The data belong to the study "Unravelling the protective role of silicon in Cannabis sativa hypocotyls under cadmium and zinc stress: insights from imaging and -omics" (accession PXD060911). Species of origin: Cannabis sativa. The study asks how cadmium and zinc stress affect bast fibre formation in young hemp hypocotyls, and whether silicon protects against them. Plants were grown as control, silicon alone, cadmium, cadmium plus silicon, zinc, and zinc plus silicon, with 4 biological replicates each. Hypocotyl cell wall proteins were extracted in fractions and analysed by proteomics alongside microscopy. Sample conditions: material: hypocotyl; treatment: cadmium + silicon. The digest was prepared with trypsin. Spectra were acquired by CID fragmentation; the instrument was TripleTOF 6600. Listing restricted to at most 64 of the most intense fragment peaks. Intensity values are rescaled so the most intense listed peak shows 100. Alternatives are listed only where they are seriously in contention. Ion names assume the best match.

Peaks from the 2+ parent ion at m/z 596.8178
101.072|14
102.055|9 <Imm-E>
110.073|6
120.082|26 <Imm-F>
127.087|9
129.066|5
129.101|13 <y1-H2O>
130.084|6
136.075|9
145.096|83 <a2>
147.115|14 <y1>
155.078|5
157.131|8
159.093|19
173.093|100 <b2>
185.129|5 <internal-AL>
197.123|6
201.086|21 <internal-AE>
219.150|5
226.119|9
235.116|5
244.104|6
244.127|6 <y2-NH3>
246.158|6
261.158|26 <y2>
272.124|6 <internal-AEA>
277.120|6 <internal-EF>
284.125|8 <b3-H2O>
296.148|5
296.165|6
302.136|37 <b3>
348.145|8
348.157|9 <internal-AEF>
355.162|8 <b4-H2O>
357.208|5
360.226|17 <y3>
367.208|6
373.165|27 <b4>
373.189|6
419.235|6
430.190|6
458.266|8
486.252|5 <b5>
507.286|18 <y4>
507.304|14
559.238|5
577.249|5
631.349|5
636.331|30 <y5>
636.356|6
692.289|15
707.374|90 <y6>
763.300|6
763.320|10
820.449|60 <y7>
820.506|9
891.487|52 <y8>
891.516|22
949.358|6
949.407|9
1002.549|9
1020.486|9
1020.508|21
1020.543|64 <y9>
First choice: TAEALAEFVNK, 99%
PTMs: none | Intensity explained: 69% | Backbone bonds with an ion: 9 of 10 | Protein: protein disulfide-isomerase (G4B88_005429, A0A7J6E6I1) | Residues whose order the peaks leave open: T1-A2